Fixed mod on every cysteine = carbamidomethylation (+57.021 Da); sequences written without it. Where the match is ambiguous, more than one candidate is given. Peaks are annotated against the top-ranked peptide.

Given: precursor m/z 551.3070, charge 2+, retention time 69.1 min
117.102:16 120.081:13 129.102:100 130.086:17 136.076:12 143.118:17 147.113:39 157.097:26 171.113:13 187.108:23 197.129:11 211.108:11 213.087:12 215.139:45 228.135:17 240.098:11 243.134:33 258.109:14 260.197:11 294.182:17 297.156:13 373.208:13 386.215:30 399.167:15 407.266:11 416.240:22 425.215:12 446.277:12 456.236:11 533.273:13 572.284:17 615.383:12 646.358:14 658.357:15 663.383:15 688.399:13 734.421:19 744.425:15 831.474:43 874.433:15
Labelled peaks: y1+ (147.113), y2+ (260.197), y3+ (407.266), y5+ (663.383), y6+ (734.421), y7+ (831.474), y7++ (416.240), b2+ (157.097), y1-NH3+ (130.086), y5-NH3+ (646.358), a2+ (129.102), internal-PAQ (297.156), internal-PAQQ (425.215), internal-PAQQF (572.284), imm F (120.081)
Candidate sequences: {"GVNPAQQFIK": "99%"}
Modifications: none | Chemical formula: C50H80N14O14 | Theoretical neutral mass: 1100.5978 Da | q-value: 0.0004 | Protein: Signal recognition particle protein (ffh, D5RDD1) | Species: Fusobacterium nucleatum | Neutral mass: 1100.599 Da | Order not shown by the fragments: G1-V2

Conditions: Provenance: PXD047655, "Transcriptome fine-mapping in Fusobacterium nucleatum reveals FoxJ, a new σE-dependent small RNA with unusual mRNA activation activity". The biological material was derived from Fusobacterium nucleatum subsp. nucleatum ATCC 23726. Sample conditions: strain: ATCC 23726; material: cells; genome: NZ_CP028109.1. Cleaved with trypsin. The mass spectrometer used was Orbitrap Fusion, with HCD as the fragmentation method.